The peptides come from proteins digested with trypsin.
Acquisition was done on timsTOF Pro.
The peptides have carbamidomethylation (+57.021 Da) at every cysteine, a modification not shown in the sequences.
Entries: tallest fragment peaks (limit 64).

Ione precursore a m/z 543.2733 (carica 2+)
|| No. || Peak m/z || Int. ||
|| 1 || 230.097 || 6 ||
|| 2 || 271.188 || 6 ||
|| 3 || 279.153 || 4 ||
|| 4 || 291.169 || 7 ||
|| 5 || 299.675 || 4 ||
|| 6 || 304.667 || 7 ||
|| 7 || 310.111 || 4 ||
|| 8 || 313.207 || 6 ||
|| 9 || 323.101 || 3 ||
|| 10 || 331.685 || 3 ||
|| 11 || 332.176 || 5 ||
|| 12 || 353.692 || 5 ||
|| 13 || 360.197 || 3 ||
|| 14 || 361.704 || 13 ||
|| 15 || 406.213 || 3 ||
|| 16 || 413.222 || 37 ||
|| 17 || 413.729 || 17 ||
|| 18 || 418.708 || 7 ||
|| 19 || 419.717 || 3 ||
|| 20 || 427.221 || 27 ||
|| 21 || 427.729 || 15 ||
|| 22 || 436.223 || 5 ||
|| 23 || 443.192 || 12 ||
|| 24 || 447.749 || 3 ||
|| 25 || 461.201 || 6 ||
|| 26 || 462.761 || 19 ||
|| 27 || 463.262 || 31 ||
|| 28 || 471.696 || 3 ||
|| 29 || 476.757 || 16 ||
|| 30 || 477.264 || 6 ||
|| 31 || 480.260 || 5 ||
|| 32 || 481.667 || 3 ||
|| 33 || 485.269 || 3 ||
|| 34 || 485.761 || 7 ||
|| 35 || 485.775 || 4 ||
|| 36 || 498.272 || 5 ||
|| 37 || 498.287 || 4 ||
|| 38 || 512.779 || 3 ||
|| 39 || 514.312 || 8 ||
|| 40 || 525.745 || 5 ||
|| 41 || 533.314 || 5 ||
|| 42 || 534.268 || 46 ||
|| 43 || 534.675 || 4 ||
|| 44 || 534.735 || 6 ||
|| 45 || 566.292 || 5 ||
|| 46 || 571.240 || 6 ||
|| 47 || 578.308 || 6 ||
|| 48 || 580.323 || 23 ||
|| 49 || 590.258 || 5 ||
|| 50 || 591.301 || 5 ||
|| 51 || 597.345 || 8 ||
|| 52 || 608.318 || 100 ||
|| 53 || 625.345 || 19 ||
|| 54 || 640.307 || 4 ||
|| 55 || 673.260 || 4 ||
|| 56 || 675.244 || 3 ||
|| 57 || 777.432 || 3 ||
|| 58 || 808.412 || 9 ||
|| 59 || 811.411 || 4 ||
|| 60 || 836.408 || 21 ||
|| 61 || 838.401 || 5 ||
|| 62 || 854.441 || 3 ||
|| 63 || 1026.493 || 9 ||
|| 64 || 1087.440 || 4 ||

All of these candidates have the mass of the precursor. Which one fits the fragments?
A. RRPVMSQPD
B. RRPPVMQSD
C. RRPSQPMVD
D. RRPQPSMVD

The answer is RRPSQPMVD, option C.

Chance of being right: 98%
Assignments: {"b5-NH3 2+": 304.67, "b2": 313.21, "b6 2+": 361.70, "b7-NH3 2+": 418.71, "b7 2+": 427.22, "y4-H2O": 443.19, "y4": 461.20, "b8 2+": 476.76, "b4-NH3": 480.26, "prec-H2O 2+": 534.27, "y5-H2O": 571.24, "b5-NH3": 608.32, "b5": 625.35, "PSQPMV internal": 640.31, "b7-NH3": 836.41}